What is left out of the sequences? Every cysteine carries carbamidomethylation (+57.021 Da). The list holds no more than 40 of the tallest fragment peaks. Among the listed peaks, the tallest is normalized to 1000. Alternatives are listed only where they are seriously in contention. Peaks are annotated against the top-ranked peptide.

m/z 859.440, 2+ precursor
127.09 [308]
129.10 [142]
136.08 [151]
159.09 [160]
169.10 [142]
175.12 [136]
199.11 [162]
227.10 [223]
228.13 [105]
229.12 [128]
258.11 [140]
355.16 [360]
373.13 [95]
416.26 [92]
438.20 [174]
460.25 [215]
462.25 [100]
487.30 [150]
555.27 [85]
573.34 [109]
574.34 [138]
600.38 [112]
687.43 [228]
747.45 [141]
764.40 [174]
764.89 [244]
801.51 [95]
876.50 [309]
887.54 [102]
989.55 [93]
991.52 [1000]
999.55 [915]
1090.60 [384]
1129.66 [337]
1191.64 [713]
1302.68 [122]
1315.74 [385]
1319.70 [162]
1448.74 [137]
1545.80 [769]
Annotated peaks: 175.12 y1, 416.26 y3, 487.30 y4, 600.38 y5, 747.45 y6, 876.50 y7, 991.52 y8, 1090.60 y9, 1191.64 y10, 1319.70 y11, 1448.74 y12, 1545.80 y13, 1302.68 y11-NH3, 764.40 y13-H2O(2+), 764.89 y13-NH3(2+), 169.10 internal AP, 199.11 internal PE-CO, 227.10 internal PE, 258.11 internal EQ, 355.16 internal PEQ
Call: TAPEQTVDEFLAQLR 99%
Calculated mass: 1716.8683 Da
Intensity explained: 58%
Bonds covered: 12 of 14
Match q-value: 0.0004
Order not fixed by the main ion series: T1-A2, Q13-L14

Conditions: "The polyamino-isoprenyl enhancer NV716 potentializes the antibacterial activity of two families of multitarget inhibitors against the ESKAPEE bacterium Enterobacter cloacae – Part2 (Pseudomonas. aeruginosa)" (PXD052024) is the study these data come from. Sample species: Pseudomonas aeruginosa BWHPSA046. Sample details: strain: PAO1; material: total cell lysate; extract: streptavidin enrichment of desthiobiotin-clicked proteins. The protein sample was treated with trypsin for digestion. Instrument = Q Exactive Plus. The software merged each recognised isotope cluster into one peak at charge 1.